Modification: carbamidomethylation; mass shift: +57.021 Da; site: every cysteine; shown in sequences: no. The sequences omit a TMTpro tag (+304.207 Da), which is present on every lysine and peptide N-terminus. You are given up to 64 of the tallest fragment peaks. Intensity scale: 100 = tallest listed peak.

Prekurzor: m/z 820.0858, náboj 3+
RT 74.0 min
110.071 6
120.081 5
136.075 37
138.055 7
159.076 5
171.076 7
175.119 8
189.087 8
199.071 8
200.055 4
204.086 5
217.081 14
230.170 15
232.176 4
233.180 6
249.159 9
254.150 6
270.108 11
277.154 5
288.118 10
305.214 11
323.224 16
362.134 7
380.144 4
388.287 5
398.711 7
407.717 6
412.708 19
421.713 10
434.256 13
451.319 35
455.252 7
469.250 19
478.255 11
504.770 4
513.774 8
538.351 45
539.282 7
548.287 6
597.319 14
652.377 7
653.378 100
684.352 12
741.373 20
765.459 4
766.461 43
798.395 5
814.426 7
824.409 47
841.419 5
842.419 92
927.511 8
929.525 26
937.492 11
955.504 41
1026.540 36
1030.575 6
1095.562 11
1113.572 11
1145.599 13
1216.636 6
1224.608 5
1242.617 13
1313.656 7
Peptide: EYSGTIASEAN(deam)TYLN(deam)SK, secure, 99%
Mods: deamidation on N11 and deamidation on N15 | Elemental formula: C95[13C]14H170N20[15N]4O39 | Explained intensity: 77% | Bonds covered: 16 of 16 | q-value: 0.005 | Protein's organism: Homo sapiens | Precursor neutral mass: 2457.236 Da | Order not fixed by the main ion series: none
Ions assigned: immonium Y at 136.075, int GT at 159.076, int SE-28 at 189.087, int SE-18 at 199.071, int SE at 217.081, int YL-28 at 249.159, int ASE-18 at 270.108, int YL at 277.154, int ASE at 288.118, cleaved tag at 305.214, int N(deam)TY-18 at 362.134, int N(deam)TY at 380.144, b1 at 434.256, y1 at 451.319, y2 at 538.351, b2 at 597.319, y3 at 653.378, b3 at 684.352, b4 at 741.373, y4 at 766.461, a5 at 814.426, b5-18 at 824.409, b5 at 842.419, a6 at 927.511, y5 at 929.525, b6-18 at 937.492, b6 at 955.504, b7 at 1026.540, y6 at 1030.575, b8-18 at 1095.562, b8 at 1113.572, y7 at 1145.599, y8 at 1216.636, b9-18 at 1224.608, b9 at 1242.617, b10 at 1313.656

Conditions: Derived from Homo sapiens. For digestion, trypsin was used. Mass spectrometer: Orbitrap Exploris 480. Fragmentation method: HCD.